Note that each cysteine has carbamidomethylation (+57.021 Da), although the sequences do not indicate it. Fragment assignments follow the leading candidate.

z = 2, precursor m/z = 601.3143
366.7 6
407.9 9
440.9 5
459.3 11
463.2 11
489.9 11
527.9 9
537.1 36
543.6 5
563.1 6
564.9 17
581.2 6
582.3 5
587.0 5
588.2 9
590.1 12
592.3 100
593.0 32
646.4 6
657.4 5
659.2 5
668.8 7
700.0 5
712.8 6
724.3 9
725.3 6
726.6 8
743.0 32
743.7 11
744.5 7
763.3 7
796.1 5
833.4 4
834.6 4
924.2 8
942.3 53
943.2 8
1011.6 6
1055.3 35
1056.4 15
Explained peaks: {"y4": 459.3, "y9-18^2 or b9^2": 527.9, "y9^2": 537.1, "y5": 588.2, "p-18^2": 592.3, "p-17^2": 593.0, "y6": 659.2, "b6": 743.0, "b8-18": 924.2, "b8": 942.3, "b8 isotope": 943.2, "b9": 1055.3, "b9 isotope": 1056.4}
What it could be:
1) ERQEAEAQIK: 0.99
PTMs: none
Theoretical neutral mass: 1200.6099 Da
Mass error: +3.5 ppm
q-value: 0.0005
Order not fixed by the main ion series: R2-E4, A7-Q8

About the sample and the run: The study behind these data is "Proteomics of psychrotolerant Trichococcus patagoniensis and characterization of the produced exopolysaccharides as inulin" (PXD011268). Sample source (organism): Trichococcus patagoniensis. Sample conditions: strain: DSM 18806T; material: cells; treatment: growth at 30 °C; extract: French press lysate, in-gel tryptic digest; fraction: gel slice c. The protein sample was treated with trypsin for digestion. The instrument in this experiment was LTQ Orbitrap; ions were fragmented by CID. MS2 resolution: low (0.5 m/z tolerance).